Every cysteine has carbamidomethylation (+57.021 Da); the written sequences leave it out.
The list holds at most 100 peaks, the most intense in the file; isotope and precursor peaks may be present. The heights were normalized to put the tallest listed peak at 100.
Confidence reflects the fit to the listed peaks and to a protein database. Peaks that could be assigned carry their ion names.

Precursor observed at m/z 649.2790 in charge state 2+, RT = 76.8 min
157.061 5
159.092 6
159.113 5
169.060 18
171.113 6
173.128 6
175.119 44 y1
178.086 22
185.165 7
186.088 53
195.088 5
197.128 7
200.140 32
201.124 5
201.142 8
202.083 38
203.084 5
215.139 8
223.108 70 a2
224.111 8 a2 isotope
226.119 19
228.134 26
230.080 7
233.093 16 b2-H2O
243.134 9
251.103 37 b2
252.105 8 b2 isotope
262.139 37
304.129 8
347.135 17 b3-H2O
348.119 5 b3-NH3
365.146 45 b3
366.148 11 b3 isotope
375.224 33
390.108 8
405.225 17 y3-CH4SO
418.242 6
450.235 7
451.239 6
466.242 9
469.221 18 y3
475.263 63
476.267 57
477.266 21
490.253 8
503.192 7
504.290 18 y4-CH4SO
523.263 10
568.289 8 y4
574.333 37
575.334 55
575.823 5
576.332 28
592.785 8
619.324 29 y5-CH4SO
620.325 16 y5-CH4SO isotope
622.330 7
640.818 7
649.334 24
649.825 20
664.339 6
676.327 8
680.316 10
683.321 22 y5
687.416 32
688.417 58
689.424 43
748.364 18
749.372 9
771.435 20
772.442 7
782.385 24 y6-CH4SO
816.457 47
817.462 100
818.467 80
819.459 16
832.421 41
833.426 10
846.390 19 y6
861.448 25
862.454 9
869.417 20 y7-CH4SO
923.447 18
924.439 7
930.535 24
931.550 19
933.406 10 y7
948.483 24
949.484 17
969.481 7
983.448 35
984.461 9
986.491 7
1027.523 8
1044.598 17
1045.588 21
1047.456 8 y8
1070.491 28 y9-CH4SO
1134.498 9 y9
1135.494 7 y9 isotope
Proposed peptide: YSNSYDVFM[+15.9949]R, very high
Monoisotopic mass: 1296.5445 Da
Error: -0.8 ppm
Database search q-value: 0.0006
Observed mass: 1296.543 Da

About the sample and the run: The digest was prepared with trypsin. Instrument for these spectra: Q Exactive.